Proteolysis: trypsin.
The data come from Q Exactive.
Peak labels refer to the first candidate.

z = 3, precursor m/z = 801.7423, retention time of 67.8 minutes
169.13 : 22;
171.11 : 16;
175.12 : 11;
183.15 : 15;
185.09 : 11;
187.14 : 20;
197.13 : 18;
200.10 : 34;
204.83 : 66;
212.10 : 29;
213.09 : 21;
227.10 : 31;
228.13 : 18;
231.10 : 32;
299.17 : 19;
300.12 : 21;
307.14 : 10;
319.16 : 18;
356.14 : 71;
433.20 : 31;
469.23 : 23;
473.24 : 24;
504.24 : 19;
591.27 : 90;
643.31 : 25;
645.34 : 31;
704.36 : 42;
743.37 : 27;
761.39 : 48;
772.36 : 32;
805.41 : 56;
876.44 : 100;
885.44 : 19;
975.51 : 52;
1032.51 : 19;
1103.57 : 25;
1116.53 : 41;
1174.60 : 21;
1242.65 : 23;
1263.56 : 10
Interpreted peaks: 319.16 = y_3, 433.20 = y_4, 504.24 = y_5, 591.27 = y_6, 704.36 = y_7, 805.41 = y_8, 876.44 = y_9, 975.51 = y_10, 1103.57 = y_11, 1174.60 = y_12, 761.39 = b_7, 1116.53 = b_10, 299.17 = b_3-CH4SO, 643.31 = b_6-NH3, 743.37 = b_7-H2O, 169.13 = int(PV-CO), 171.11 = int(VA), 197.13 = int(PV), 200.10 = int(AQ), 227.10 = int(PE), 228.13 = int(QV), 356.14 = int(PEE), 469.23 = int(PEEI)
Shortlist: {"M[Oxidation]SKPVTTPEEIAQVATISANGDK": 0.99}
Molecular formula: C101H171N27O38S
Mass error: +2.1 ppm
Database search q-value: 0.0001
Residues whose order the peaks leave open: M1-T7, P8-E10, G21-K23